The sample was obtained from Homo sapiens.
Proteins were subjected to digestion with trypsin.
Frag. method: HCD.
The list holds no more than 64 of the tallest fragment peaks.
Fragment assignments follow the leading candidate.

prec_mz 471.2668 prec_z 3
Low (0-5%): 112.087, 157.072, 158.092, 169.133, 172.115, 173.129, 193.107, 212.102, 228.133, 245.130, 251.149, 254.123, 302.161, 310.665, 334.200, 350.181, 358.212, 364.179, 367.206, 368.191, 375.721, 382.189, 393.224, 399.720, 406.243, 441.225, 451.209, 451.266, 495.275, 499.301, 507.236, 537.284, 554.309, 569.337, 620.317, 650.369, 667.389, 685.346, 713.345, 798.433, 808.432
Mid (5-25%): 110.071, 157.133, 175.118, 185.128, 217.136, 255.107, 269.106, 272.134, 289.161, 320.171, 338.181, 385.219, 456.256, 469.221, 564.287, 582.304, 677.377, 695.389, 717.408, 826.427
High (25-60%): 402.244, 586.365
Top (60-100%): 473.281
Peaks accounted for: 175.118 y1 +R, 289.161 y2 +N, 402.244 y3 +L, 473.281 y4 +A, 586.365 y5 +L, 717.408 y6 +M, 338.181 b3 +SLH, 469.221 b4 +M, 582.304 b5 +L, 695.389 b6 +L, 826.427 b7 +M, 158.092 y1-NH3, 272.134 y2-NH3, 385.219 y3-NH3, 456.256 y4-NH3, 569.337 y5-NH3, 320.171 b3-H2O, 451.209 b4-H2O, 677.377 b6-H2O, 173.129 a2, 441.225 a4, 554.309 a5, 667.389 a6, 798.433 a7, 157.133 int(LA-CO), 185.128 int(LA), 217.136 int(ML-CO), 228.133 int(LN), 245.130 int(ML), 251.149 int(LH), 269.106 int(HM), 358.212 int(MLL), 382.189 int(LHM), 495.275 int(LHML), 110.071 H immonium, 112.087 R-NH3 immonium
Proposed sequence: SLHMLLMLALNR, 0.99
PTMs: none; Monoisotopic mass: 1410.7839 Da; Precursor mass error: -3.8 ppm; From protein: Origin recognition complex subunit 4 (ORC4, O43929); Protein positions: 278-289; Order not fixed by the main ion series: S1-H3